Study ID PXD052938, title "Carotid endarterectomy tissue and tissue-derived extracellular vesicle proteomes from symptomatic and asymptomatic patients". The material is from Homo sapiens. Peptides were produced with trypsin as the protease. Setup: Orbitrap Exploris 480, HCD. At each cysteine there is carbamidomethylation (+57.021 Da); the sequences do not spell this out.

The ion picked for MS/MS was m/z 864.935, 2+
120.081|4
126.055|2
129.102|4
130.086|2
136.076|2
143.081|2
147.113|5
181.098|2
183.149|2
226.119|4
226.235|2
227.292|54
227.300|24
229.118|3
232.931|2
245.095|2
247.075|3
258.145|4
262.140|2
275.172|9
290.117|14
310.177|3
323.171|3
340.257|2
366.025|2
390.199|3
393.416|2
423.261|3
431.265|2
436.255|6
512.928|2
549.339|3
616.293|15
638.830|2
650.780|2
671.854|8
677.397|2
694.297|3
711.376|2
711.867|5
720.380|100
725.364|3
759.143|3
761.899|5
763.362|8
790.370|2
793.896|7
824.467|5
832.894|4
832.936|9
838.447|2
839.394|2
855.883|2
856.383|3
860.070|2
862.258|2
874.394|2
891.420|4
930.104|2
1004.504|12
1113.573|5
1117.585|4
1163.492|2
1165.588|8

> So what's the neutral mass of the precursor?
The m/z less the proton mass (1.00728), all multiplied by 2, is 1727.855 Da.

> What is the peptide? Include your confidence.
AAM(ox)PPQIIQFPEDQK
How sure: 99%

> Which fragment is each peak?
imm F (120.08), y1-H2O+ (129.10), y1-NH3+ (130.09), b2+ (143.08), y1+ (147.11), b3-CH4SO+ (226.12), internal M(ox)P (245.10), y2-NH3+ (258.15), y2+ (275.17), b3+ (290.12), b4-CH4SO+ (323.17), y3+ (390.20), internal PPQI (436.26), internal PPQII (549.34), y5+ (616.29), y11++ (671.85), internal PPQIIQ (677.40), y12-H2O++ (711.38), y12-NH3++ (711.87), y12++ (720.38), b7+ (725.36), y13-CH4SO++ (761.90), y6+ (763.36), y13++ (793.90), p-CH4SO++ (832.94), b8+ (838.45), y7-NH3+ (874.39), y7+ (891.42), y8+ (1004.50), b10+ (1113.57), y9+ (1117.59)

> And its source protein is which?
Myosin light chain kinase, smooth muscle (MYLK, Q15746), residues 1234 to 1248.

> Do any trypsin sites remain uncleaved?
No.